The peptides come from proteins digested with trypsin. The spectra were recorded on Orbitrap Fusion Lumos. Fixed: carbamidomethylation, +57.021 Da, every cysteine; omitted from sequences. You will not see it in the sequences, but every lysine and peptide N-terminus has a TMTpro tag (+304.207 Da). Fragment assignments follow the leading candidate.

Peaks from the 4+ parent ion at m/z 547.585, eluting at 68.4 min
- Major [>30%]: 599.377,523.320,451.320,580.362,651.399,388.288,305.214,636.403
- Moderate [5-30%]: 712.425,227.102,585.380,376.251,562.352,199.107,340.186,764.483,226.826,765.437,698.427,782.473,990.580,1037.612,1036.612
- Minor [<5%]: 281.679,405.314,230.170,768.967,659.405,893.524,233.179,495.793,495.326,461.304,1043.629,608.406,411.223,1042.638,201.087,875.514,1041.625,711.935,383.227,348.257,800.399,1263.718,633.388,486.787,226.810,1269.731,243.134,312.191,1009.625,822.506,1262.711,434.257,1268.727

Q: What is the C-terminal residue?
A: Residue: lysine (K).

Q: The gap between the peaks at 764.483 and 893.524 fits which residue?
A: The two peaks differ by 129.041; this matches glutamate (E), residue mass 129.043.

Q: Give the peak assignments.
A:
| m/z | ion |
|---|---|
| 199.107 | int(PE-CO) |
| 201.087 | int(AE) |
| 227.102 | int(PE) |
| 243.134 | int(IE) |
| 281.679 | y2-H2O++ |
| 305.214 | whole tag |
| 340.186 | int(PEL) |
| 348.257 | a1+ |
| 376.251 | b1+ |
| 411.223 | int(PELA) |
| 451.320 | y1+ |
| 486.787 | y6-H2O++ |
| 495.326 | a2+ |
| 495.793 | y6++ |
| 523.320 | b2+ |
| 562.352 | y2-H2O+ |
| 580.362 | y2+ |
| 599.377 | b5++ |
| 608.406 | a3+ |
| 633.388 | y3-H2O+ |
| 636.403 | b3+ |
| 651.399 | y3+ |
| 659.405 | int(EKP) |
| 712.425 | b7++ |
| 764.483 | y4+ |
| 768.967 | b8++ |
| 822.506 | int(FIEK) |
| 875.514 | y5-H2O+ |
| 893.524 | y5+ |
| 990.580 | y6+ |

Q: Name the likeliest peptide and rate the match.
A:
#1 AFIEKPELAEK [99%]

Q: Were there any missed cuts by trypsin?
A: None were missed.